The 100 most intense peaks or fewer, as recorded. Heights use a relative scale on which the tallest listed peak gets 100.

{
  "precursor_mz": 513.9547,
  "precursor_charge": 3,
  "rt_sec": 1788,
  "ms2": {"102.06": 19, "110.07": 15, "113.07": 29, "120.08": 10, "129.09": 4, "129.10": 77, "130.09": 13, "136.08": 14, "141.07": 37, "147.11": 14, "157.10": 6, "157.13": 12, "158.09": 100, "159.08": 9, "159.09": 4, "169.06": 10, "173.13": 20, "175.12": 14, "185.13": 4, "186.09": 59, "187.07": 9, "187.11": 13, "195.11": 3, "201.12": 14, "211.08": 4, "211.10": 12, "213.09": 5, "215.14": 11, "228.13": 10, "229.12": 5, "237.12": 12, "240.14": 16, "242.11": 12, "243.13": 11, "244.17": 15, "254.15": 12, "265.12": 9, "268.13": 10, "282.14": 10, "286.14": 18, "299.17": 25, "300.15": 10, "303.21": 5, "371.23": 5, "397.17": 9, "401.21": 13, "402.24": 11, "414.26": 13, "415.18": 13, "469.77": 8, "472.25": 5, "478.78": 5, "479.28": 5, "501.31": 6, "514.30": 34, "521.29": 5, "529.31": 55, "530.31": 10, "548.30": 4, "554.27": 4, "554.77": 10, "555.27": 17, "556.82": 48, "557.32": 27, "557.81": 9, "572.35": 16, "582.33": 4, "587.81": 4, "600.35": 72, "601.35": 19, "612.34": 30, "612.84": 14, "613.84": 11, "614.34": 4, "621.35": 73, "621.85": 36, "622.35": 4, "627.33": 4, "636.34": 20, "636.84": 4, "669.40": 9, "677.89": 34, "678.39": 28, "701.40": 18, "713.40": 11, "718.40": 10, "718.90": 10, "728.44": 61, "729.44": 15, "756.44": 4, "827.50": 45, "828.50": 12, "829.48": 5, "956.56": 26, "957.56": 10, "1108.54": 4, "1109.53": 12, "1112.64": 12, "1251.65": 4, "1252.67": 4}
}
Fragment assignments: immonium E = 102.06, y1-H2O = 129.10, y1-NH3 = 130.09, y1 = 147.11, internal GV = 157.10, internal AI-CO = 157.13, a2 = 158.09, internal EG-CO = 159.08, a2 isotope = 159.09, b2-NH3 = 169.06, internal AI = 185.13, b2 = 186.09, internal EG = 187.07, internal VE-CO = 201.12, internal IE-CO = 215.14, internal VE = 229.12, internal IE = 243.13, internal EGV-H2O = 268.13, b3-NH3 = 282.14, internal EGV = 286.14, b3 = 299.17, internal IEG = 300.15, y2 = 303.21, y7++ = 414.26, internal EGVE = 415.18, y8-H2O++ = 469.77, y8++ = 478.78, y8++ isotope = 479.28, y4 = 529.31, y10++ = 556.82, y5-H2O = 582.33, y5 = 600.35, y5 isotope = 601.35, y11-H2O++ = 612.34, y11-NH3++ = 612.84, y11++ = 621.35, y11++ isotope = 621.85, y11++ 2nd isotope = 622.35, y12++ = 677.89, y12++ isotope = 678.39, y6 = 728.44, y6 isotope = 729.44, y7 = 827.50, y7 isotope = 828.50, y8 = 956.56, y8 isotope = 957.56, y10 = 1112.64
Best candidate: NAIEGVEVKAPERK (confidence 99%)
Chemical formula: C66H114N20O22; Monoisotopic mass: 1538.8417 Da; Mass error: +0.4 ppm; Explained intensity: 65%; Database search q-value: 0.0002; Neutral mass: 1538.842 Da

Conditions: The analysed material came from Clostridioides difficile 630. Sample conditions: strain: 630; material: spores; extract: total spore proteins, urea 8 M. Digestion of the proteins employed trypsin. The peptide ions were fragmented by HCD; the mass spectrometer was Q Exactive HF.